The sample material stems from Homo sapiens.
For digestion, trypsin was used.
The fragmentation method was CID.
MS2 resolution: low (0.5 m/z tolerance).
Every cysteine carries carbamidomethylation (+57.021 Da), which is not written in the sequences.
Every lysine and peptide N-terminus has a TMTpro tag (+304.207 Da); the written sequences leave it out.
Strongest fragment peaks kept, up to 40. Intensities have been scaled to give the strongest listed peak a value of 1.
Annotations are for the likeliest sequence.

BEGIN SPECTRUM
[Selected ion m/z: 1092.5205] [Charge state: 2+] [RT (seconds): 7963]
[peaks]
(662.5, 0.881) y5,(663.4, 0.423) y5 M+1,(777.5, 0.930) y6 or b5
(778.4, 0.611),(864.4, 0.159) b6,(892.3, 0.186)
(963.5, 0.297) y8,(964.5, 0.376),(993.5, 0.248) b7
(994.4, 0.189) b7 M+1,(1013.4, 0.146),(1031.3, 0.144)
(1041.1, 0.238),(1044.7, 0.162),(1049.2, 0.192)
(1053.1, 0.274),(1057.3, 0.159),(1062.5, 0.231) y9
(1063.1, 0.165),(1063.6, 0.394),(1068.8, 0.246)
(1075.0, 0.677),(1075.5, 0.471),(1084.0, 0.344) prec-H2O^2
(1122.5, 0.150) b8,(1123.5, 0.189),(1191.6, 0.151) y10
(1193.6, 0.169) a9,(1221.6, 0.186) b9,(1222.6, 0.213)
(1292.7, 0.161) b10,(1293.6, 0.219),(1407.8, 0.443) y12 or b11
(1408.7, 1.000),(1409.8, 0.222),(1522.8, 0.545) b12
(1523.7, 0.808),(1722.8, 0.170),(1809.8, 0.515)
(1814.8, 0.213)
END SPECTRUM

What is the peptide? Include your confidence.
ASGQESEEVADDYQPVR, confident, 99%

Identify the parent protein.
E3 ubiquitin-protein ligase RNF168 (RNF168, Q8IYW5), residues 92 to 108.

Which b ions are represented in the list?
b6, b7, b8, b9, b10 and b12.

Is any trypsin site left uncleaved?
None were missed.

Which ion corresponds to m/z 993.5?
The identity of the m/z 993.5 peak is b7: the first 7 residues (ASGQESE), charge 1+.